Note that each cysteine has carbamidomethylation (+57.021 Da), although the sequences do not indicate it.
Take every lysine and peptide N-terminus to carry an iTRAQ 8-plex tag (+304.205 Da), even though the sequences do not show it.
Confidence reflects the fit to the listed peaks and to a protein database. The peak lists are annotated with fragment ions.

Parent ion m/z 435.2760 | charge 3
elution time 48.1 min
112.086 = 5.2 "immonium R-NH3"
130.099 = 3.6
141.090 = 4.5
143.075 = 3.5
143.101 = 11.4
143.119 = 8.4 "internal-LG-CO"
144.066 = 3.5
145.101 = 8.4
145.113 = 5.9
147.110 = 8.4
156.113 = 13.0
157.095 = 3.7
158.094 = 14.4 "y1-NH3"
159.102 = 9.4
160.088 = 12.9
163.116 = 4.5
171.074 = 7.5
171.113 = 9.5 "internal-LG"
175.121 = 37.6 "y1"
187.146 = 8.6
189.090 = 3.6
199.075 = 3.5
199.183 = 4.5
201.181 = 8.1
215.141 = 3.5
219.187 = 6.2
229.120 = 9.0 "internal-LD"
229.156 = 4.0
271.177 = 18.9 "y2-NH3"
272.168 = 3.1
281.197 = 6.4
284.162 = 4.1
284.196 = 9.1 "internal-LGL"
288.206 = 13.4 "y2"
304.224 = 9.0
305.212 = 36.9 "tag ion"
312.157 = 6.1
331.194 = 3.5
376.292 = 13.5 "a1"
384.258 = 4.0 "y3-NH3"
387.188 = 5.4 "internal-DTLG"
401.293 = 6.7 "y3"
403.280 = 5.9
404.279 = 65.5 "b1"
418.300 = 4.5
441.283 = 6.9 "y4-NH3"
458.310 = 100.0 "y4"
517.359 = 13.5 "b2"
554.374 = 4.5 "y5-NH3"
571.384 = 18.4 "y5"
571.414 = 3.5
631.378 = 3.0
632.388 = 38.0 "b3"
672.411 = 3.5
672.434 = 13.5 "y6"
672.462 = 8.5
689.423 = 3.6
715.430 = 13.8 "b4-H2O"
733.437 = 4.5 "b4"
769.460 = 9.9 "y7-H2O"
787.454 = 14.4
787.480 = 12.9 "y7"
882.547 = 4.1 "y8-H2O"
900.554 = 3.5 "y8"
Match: VLDTLGLLR
Chance of being right: 0.99
Modified residues: only the fixed ones
Molecular formula: C52[13C]7H106N15[15N]O16
Backbone bonds with an ion: 8 of 8
Residues whose order the peaks leave open: none

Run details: This one is from Mus musculus. Protease: trypsin. The instrument was TripleTOF 5600.